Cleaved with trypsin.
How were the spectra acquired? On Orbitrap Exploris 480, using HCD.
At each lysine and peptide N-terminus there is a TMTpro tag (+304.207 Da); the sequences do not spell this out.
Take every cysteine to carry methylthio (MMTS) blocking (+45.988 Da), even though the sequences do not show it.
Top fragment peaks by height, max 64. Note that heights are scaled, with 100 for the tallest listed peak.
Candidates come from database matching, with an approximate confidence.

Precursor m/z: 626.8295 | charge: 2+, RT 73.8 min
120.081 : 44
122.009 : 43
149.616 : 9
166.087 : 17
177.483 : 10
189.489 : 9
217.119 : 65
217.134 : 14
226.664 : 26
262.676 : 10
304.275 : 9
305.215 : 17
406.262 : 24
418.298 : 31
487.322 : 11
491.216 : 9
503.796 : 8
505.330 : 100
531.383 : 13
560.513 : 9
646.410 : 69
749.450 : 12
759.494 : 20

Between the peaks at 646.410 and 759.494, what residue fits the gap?
The distance between the peaks is 113.084, which fits the residue mass of leucine or isoleucine (L/I), 113.084.

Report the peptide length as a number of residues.
Its length is 8 residues.

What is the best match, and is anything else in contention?
LIDLCQPT
Match probability: 98%

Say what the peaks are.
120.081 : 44 ?
122.009 : 43 ?
149.616 : 9 ?
166.087 : 17 ?
177.483 : 10 ?
189.489 : 9 ?
217.119 : 65 y(2)
217.134 : 14 ?
226.664 : 26 ?
262.676 : 10 ?
304.275 : 9 ?
305.215 : 17 intact tag
406.262 : 24 ?
418.298 : 31 b(1)
487.322 : 11 ?
491.216 : 9 ?
503.796 : 8 ?
505.330 : 100 ?
531.383 : 13 b(2)
560.513 : 9 ?
646.410 : 69 b(3)
749.450 : 12 ?
759.494 : 20 b(4)

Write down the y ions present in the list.
y2.

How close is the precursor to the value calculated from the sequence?
The theoretical m/z is 626.8337, which gives an error of -6.6 ppm.

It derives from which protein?
Structural maintenance of chromosomes protein 1A (SMC1A, Q14683), residues 519 to 526.